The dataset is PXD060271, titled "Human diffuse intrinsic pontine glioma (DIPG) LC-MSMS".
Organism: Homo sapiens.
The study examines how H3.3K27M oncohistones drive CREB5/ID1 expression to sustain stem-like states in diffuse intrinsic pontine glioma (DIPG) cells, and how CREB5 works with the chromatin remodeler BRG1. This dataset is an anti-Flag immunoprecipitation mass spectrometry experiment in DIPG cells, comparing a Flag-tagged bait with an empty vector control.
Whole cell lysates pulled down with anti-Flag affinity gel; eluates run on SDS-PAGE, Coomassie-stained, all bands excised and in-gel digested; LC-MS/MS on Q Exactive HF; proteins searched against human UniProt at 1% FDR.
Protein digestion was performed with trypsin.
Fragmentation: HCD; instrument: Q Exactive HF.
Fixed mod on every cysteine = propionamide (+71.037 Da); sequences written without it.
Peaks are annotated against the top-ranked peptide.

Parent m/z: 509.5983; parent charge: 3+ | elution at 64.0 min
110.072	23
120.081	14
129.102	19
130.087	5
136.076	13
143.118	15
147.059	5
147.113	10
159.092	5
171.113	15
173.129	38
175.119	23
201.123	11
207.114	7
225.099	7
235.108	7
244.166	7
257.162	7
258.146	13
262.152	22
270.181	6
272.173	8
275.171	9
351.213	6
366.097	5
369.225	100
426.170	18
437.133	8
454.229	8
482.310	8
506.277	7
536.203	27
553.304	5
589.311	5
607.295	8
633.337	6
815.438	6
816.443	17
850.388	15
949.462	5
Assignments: 147.113 (y1), 244.166 (y2), 633.337 (y5), 506.277 (b5), 129.102 (y1-H2O), 130.087 (y1-NH3), 589.311 (b6-H2O), 110.072 (imm H), 120.081 (imm F)
ID: HTGPITCLQFNPK [fairly confident, 90%]
Mods: only the fixed ones
Precursor error: +1.3 ppm
Bond coverage: 4 of 12
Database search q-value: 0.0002
Protein match: WD repeat-containing protein 82 (WDR82, Q6UXN9)
Taxon: Homo sapiens
Residues the ladder does not order: H1-I5, T6-L8, Q9-N11